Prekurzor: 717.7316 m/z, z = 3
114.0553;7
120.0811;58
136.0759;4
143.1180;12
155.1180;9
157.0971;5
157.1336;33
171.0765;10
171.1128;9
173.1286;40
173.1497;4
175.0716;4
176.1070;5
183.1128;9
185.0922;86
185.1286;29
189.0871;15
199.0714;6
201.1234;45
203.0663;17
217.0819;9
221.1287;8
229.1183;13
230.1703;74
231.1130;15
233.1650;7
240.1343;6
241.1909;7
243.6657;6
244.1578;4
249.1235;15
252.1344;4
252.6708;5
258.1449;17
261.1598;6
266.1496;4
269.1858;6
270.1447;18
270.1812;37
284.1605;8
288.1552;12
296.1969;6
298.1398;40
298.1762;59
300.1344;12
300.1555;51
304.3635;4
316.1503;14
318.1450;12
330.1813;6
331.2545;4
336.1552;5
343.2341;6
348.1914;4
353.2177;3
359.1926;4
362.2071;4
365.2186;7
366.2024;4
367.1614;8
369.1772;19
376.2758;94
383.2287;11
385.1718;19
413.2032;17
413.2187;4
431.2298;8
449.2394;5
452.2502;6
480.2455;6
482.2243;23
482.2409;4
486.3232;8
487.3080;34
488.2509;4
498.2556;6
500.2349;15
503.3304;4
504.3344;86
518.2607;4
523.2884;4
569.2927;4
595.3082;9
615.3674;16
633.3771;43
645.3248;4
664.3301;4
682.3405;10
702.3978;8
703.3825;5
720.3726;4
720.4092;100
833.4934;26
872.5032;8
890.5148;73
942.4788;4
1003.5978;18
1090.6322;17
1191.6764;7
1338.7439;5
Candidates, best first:
* (+42.01)-AALDSLSLFTSLGLSEQK(+229.16) 0.99
Modified residues: acetylation on the N-terminus and a TMT 6/10/11-plex tag on K18; Elemental formula: C93[13C]4H160N21[15N]O32; Share of listed intensity explained: 87%; Bond coverage: 15 of 17; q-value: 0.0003; Protein: Glutamine--tRNA ligase (QARS1, P47897); Location: 2-19; Organism: Homo sapiens; Order not shown by the fragments: L6-L8
What each peak is:
- 720.41: y4
- 376.28: y1
- 185.09: b2
- 504.33: y2
- 230.17: whole tag
- 890.51: y6
- 298.18: b3
- 120.08: F immonium
- 300.16: internal-ALD
- 201.12: internal-SL
- 633.38: y3
- 173.13: internal-SL-CO
- 298.14: internal-LDS-H2O
- 270.18: a3
- 487.31: y2-NH3
- 157.13: internal-AL-CO
- 185.13: internal-AL
- 833.49: y5
- 482.22: b5-H2O
- 270.14: internal-SLS-H2O
- 1003.60: y7
- 413.20: b4
- 203.07: internal-DS
- 1090.63: y8
- 258.14: internal-SLG
- 615.37: y3-H2O
- 500.23: b5
- 189.09: internal-TS
- 231.11: internal-FT-H2O
- 249.12: internal-FT
- 316.15: internal-LDS
- 229.12: internal-LD
- 318.15: internal-FTS-H2O
- 143.12: internal-LG-CO
- 288.16: internal-SLS
- 171.08: internal-TS-H2O
- 682.34: b7-H2O
- 217.08: internal-SE
- 595.31: b6-H2O
- 183.11: internal-SL-H2O
- 171.11: internal-LG
- 702.40: y4-H2O
- 221.13: internal-FT-CO
- 486.32: y2-H2O
- 872.50: y6-H2O
- 1191.68: y9
- 114.06: b1
- 233.17: internal-LF-CO
- 261.16: internal-LF
- 240.13: internal-SLG-H2O
- 330.18: internal-SLF-H2O
- 199.07: internal-SE-H2O
- 703.38: y4-NH3
- 1338.74: y10
- 252.67: y2^2+
- 157.10: a2
- 449.24: internal-SLFT
- 336.16: internal-FTS
- 244.16: y2-NH3^2+
- 362.21: internal-LFT
- 348.19: internal-SLF
- 359.19: internal-TSLG
- 175.07: internal-DS-CO

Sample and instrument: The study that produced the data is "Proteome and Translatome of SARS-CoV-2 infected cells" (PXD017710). Sample origin: Homo sapiens. Sample conditions: run type: fraction series; material: cells; fraction: 5. Protease for the digest: trypsin. MS/MS on Q Exactive HF, fragmentation by HCD.